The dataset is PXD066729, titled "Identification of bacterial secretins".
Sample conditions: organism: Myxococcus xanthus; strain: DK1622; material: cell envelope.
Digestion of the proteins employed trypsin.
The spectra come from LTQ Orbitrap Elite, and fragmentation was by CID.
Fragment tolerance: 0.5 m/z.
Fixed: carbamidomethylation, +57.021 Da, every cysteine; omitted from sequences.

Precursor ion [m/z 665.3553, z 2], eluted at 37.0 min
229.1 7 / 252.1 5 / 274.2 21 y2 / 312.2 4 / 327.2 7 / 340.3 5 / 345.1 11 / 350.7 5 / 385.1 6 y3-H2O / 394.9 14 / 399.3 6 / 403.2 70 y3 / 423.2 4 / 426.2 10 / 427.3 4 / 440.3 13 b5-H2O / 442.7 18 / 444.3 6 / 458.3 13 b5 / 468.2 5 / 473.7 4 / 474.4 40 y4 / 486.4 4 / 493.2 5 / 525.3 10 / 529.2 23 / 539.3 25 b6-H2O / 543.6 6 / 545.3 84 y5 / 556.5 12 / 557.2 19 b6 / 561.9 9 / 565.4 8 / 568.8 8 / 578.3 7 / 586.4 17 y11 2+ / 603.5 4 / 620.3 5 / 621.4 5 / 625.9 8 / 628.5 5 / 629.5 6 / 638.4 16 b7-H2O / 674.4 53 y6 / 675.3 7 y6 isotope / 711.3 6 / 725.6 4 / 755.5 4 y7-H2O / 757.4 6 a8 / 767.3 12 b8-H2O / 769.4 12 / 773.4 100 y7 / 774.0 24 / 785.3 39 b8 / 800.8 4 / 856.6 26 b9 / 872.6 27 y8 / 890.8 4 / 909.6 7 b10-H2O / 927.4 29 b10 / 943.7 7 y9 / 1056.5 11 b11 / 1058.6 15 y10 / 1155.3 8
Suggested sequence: SAIDAVVEAAEVR
Confidence: 0.99
Modified residues: none
Mass error: +1.8 ppm
Intensity explained: 69%
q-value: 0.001
Neutral mass: 1328.696 Da